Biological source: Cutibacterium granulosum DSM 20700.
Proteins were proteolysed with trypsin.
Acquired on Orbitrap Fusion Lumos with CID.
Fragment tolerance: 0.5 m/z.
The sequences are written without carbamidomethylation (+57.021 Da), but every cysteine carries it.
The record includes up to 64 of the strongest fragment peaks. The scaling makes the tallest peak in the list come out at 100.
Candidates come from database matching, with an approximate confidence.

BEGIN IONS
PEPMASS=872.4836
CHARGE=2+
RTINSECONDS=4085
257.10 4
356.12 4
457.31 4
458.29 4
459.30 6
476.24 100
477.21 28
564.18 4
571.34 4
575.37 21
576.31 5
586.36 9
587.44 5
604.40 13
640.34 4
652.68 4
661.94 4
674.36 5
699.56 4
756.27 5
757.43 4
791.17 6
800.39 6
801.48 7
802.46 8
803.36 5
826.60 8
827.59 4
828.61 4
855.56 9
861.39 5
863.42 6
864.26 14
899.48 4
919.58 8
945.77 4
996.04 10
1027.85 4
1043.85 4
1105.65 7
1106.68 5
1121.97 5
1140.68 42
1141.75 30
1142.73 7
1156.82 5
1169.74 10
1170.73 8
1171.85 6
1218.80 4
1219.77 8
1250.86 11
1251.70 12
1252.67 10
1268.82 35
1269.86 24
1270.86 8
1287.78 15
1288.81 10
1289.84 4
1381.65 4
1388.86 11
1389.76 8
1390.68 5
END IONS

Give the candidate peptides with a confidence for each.
GQAVTFPLQQVVPGFR [secure]

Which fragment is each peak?
257.10: b3
356.12: b4
457.31: b5
459.30: y4-NH3
476.24: y4
477.21: y4 iso1
575.37: y5
586.36: b6-H2O
604.40: b6
674.36: y6
802.46: y7
803.36: y7 iso1
1140.68: y10
1141.75: y10 iso1
1169.74: b11
1170.73: b11 iso1
1250.86: b12-H2O
1251.70: b12-NH3
1252.67: b12-NH3 iso1
1268.82: b12
1269.86: b12 iso1
1287.78: y11
1288.81: y11 iso1
1388.86: y12
1389.76: y12 iso1

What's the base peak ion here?
The identity of the m/z 476.24 peak is y4: the last 4 residues (PGFR), charge 1+.

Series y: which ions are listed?
y4, y5, y6, y7, y10, y11 and y12.

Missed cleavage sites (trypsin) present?
Missed cleavages: none.